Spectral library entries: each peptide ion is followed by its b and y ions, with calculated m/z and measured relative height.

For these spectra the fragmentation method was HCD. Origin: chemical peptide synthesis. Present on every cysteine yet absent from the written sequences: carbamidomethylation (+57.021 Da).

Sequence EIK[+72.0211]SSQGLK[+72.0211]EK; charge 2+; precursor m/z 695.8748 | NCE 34
147.113=60 = y1;443.250=9 = b3;474.753=8 = y8^2+;530.282=17 = b4;
558.301=6 = b9^2+;745.373=8 = b6;802.394=27 = b7;861.468=5 = y7;
915.478=30 = b8;948.500=100 = y8;1115.594=4 = b9;1244.637=39 = b10

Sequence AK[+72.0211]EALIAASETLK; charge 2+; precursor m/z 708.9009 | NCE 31
147.113=21 = y1;260.197=8 = y2;272.160=100 = b2;361.245=8 = y3;
401.203=43 = b3;464.261=1 = b9^2+;472.240=30 = b4;490.287=7 = y4;
528.782=4 = b10^2+;577.319=24 = y5;585.324=20 = b5;648.356=19 = y6;
673.382=1 = y12^2+;719.393=50 = y7;769.445=1 = b7;832.477=66 = y8;
927.515=1 = b9;945.562=30 = y9;1016.599=20 = y10;1145.641=57 = y11

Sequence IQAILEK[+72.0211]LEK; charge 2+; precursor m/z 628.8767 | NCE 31
147.113=42 = y1;242.150=93 = b2;276.155=6 = y2;313.187=51 = b3;
389.239=10 = y3;416.245=7 = y6^2+;426.271=12 = b4;472.787=1 = y7^2+;
572.335=7 = y9^2+;589.356=15 = y4;668.398=1 = b6;718.398=19 = y5;
831.482=45 = y6;868.514=1 = b7;944.566=26 = y7;1015.603=100 = y8;
1143.662=7 = y9

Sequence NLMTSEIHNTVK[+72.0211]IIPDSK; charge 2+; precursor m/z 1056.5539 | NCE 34
147.113=9 = y1;228.134=15 = b2;234.145=50 = y2;349.172=8 = y3;
359.175=7 = b3;446.225=100 = y4;559.309=16 = y5;789.381=4 = b7;
872.509=5 = y7;926.440=7 = b8;1040.483=10 = b9;1141.531=9 = b10;
1240.599=16 = b11;1323.727=9 = y11;1440.715=24 = b12;1553.799=14 = b13;
1666.883=7 = b14

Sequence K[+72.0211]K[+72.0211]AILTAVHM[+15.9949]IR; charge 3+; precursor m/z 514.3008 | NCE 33
175.119=92 = y1;201.123=14 = b2^2+;286.652=41 = y4^2+;288.203=53 = y2;
336.187=14 = y5^2+;371.705=18 = y6^2+;400.250=8 = b6^2+;401.239=48 = b2;
422.229=16 = y7^2+;435.238=20 = y3;472.277=56 = b3;478.771=30 = y8^2+;
570.832=32 = y10^2+;572.297=100 = y4;585.361=71 = b4;671.366=42 = y5;
698.445=18 = b5;742.403=46 = y6;843.451=41 = y7;956.535=23 = y8